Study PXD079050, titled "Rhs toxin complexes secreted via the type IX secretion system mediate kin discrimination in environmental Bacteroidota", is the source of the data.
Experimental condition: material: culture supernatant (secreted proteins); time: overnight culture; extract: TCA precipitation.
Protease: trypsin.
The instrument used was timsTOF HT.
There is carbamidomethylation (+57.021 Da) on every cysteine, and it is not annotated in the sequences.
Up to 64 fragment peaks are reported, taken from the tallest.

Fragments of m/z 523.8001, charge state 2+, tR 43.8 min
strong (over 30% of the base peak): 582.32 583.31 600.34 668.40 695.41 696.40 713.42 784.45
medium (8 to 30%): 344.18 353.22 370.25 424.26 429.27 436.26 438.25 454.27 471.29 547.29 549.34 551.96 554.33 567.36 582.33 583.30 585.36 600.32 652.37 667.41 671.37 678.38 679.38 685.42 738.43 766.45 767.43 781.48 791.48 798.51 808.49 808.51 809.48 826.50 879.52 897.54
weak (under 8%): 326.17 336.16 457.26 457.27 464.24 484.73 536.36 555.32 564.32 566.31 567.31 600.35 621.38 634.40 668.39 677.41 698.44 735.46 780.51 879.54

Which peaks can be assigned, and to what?
370.25 -> b3 +QKL | 471.29 -> b4 +T | 600.34 -> b5 +E | 713.42 -> b6 +I | 826.50 -> b7 +L | 897.54 -> b8 +A | 353.22 -> b3-NH3 | 454.27 -> b4-NH3 | 583.31 -> b5-NH3 | 695.41 -> b6-H2O | 696.40 -> b6-NH3 | 808.49 -> b7-H2O | 809.48 -> b7-NH3 | 879.52 -> b8-H2O | 685.42 -> a6 | 798.51 -> a7

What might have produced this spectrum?
- QKLTEILAM	99%

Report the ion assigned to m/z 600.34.
The identity of the m/z 600.34 peak is b5: the first 5 residues (QKLTE), charge 1+.